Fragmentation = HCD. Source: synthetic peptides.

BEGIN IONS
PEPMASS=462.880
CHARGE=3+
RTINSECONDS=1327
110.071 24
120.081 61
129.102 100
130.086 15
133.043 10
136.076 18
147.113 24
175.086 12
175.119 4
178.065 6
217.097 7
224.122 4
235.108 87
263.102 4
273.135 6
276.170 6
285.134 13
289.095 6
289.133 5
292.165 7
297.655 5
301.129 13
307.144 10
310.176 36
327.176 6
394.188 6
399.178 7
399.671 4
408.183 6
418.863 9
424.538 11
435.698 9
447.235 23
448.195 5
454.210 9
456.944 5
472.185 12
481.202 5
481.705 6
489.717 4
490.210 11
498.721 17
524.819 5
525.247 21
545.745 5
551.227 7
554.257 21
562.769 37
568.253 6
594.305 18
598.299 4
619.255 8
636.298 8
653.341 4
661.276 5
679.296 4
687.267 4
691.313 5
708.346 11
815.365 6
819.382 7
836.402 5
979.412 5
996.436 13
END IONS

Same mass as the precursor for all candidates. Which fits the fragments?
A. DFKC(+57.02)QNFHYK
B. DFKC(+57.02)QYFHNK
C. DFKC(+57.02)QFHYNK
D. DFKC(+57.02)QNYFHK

Result: A, DFKC(+57.02)QNFHYK. Per candidate, the matched b and y ions number 14 for A, 10 for B, 10 for C and 12 for D.

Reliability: 99%
Fragment matches:
y(1)	147.113
y(2)	310.176
y(3)	447.235
y(3)++	224.122
y(4)	594.305
y(4)++	297.655
y(5)	708.346
y(6)	836.402
y(7)	996.436
y(7)++	498.721
y(8)++	562.769
y(9)++	636.298
y(9)+++	424.538
b(2)	263.102
b(4)	551.227
y(1)-H2O	129.102
y(1)-NH3	130.086
y(2)-H2O	292.165
y(5)-NH3	691.313
y(6)-NH3	819.382
y(7)-NH3	979.412
y(7)-NH3++	490.210
y(8)-NH3++	554.257
b(5)-H2O	661.276
a(2)	235.108
int. HY-CO	273.135
int. FK	276.170
int. FH	285.134
int. C(+57.02)Q	289.095
int. KC(+57.02)	289.133
int. HY	301.129
int. NFH	399.178
int. FHY	448.195
imm. H	110.071
imm. F	120.081
imm. C(cam)	133.043
imm. Y	136.076